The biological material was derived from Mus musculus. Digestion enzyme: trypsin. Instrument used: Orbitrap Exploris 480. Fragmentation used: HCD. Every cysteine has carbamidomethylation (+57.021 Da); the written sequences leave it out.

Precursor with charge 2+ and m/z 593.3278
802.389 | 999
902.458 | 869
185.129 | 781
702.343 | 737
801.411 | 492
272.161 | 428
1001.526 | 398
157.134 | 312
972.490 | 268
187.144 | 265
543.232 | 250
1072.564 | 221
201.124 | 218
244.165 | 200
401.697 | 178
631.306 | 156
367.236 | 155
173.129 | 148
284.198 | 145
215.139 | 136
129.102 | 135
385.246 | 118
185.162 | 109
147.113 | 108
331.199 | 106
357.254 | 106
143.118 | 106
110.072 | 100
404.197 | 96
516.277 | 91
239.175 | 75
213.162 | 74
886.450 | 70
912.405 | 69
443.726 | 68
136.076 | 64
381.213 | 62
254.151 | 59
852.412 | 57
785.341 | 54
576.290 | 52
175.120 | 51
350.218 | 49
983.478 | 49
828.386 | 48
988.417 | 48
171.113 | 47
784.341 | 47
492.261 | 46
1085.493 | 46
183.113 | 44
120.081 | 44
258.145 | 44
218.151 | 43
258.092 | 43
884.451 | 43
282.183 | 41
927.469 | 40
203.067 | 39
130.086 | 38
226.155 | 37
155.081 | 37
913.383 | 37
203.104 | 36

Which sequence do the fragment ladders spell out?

For the precursor at m/z 593.3278 in charge state 2+, the neutral mass is 1184.641 Da.

y series (read from the C-terminus; start 19.018, water plus a proton):
y1 147.113: +128.095 = K
y2 244.165: +97.052 = P
y3 331.199: +87.034 = S
y5 516.277: +185.078 = a gap that may be A + N, or G + Q (this step gives no order)
y6 631.306: +115.029 = D
y7 702.343: +71.037 = A
y8 801.411: +99.068 = V
y9 902.458: +101.047 = T
y10 1001.526: +99.068 = V
y11 1072.564: +71.038 = A
From the final y ion to the whole peptide (MH+): 113.08 = L/I

Stepping through the b ions from the N-terminus, beginning from a proton (1.007):
b2 185.129: +184.122 = a gap that may be A + L/I (this step gives no order)
b3 284.198: +99.069 = V
b4 385.246: +101.048 = T

Partial sequence: LAVTVAD[gap 185.078]SPK. L stands for leucine or isoleucine, which have the same mass.

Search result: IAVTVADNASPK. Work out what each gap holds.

- NA: calculated 185.080, observed 185.078
Calculated mass 1184.640 Da; observed 1184.641 Da.

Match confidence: 99%
Interpreted peaks:
y9 902.46
b2 185.13
y7 702.34
y8 801.41
AVT internal 272.16
y10 1001.53
a2 157.13
y11 1072.56
VT internal 201.12
y2 244.17
y6 631.31
b4-H2O 367.24
VT-CO internal 173.13
b3 284.20
y1-H2O 129.10
b4 385.25
y1 147.11
y3 331.20
AV-CO internal 143.12
y5 516.28
AVT-H2O internal 254.15
AV internal 171.11
y10-H2O 2+ 492.26
VT-H2O internal 183.11
y9-H2O 884.45
y1-NH3 130.09
y2-H2O 226.16